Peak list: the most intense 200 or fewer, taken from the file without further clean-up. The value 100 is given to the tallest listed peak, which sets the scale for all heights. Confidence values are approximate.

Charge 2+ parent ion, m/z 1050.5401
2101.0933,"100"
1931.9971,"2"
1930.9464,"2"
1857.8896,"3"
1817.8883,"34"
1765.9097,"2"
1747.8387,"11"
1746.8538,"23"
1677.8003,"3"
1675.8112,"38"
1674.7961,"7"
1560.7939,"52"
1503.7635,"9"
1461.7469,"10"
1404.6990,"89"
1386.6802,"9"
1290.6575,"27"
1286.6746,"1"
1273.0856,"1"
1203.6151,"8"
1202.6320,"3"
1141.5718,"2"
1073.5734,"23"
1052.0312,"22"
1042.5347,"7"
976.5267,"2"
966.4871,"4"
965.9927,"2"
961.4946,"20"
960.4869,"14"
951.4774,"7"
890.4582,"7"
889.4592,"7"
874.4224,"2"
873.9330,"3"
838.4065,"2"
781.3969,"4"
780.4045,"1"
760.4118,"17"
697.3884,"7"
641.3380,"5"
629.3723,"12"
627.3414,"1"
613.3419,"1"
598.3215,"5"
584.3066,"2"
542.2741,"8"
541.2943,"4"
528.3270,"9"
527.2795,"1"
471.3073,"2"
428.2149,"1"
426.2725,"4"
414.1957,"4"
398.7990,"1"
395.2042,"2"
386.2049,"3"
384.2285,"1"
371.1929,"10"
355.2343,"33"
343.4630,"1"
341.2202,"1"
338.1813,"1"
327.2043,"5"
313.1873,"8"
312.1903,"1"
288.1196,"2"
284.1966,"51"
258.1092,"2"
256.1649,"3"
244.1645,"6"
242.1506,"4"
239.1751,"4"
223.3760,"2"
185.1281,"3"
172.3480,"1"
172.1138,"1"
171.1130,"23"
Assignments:
244.16	y2 +PK
471.31	y4 +AR
528.33	y5 +G
629.37	y6 +T
760.41	y7 +M
889.46	y8 +E
960.49	y9 +A
1073.57	y10 +I
1202.63	y11 +E
780.40	y15^2+
1674.80	y16 +D
171.11	b2 +AV
284.20	b3 +I
355.23	b4 +A
426.27	b5 +A
541.29	b6 +D
598.32	b7 +G
697.39	b8 +V
1386.68	y13-17
256.16	int. IAA
258.11	int. AAD
371.19	int. IAAD
890.46	y8 isotope
Candidate: AVIAADGVNSEIAEMTGARPK
Chance of being right: 99%
Also possible: -
Monoisotopic mass: 2099.0681 Da; Precursor error: -1.2 ppm; Share of listed intensity explained: 32%; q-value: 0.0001; Species: Nitrososphaera viennensis; Neutral mass: 2099.066 Da

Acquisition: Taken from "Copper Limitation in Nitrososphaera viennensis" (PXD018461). Taxonomy: Nitrososphaera viennensis EN76. Sample details: strain: EN76; material: cells; treatment: copper limitation (TETA chelator); time: 13 days; extract: TRIzol protein extract. Proteins were digested with trypsin. The spectra were recorded on Q Exactive Plus. The peak lists were processed by MaxQuant, which moves fragments of known charge to their 1+ m/z.